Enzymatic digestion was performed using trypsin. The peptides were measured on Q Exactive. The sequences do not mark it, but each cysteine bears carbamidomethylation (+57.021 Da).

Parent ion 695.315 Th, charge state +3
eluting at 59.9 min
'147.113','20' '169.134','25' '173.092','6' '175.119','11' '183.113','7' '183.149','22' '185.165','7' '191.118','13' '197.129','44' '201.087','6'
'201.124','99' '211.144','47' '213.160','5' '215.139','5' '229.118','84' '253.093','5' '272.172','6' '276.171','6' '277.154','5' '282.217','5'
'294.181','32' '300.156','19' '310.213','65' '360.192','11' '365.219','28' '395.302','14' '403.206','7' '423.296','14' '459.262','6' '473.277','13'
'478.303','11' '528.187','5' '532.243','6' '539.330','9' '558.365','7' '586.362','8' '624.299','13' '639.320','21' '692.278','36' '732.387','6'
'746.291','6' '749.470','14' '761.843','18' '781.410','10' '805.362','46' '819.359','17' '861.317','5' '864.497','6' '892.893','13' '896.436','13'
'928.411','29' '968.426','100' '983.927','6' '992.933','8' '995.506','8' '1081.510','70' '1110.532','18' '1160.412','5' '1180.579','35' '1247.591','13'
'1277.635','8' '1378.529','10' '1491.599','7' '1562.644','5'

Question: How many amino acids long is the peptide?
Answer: A total of 19 residues.

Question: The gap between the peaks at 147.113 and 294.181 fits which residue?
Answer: A gap of 147.068 fits phenylalanine (F), residue mass 147.068.

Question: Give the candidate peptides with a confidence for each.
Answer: {"VEAFDGSMHDVDSSEIAFK": "very strong, 99%"}

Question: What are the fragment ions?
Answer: 147.113 (y(1)); 183.113 (y(3)(2+)); 201.124 (a(2)); 229.118 (b(2)); 276.171 (y(2)-H2O); 277.154 (y(2)-NH3); 294.181 (y(2)); 300.156 (b(3)); 365.219 (y(3)); 478.303 (y(4)); 624.299 (y(11)(2+)); 761.843 (y(14)(2+)); 781.410 (y(7)); 819.359 (y(15)(2+)); 892.893 (y(16)(2+)); 896.436 (y(8)); 928.411 (y(17)(2+)); 983.927 (y(18)-H2O(2+)); 992.933 (y(18)(2+)); 995.506 (y(9)); 1110.532 (y(10)); 1247.591 (y(11))
Probable co-eluting peptide: LPVIYICENNR (2+), giving 175.119 (y(1)); 211.144 (b(2)); 310.213 (b(3)); 403.206 (y(3)); 423.296 (b(4)); 586.362 (b(5)); 692.278 (y(5)); 805.362 (y(6)); 968.426 (y(7)); 1081.510 (y(8)); 1180.579 (y(9)); 1277.635 (y(10))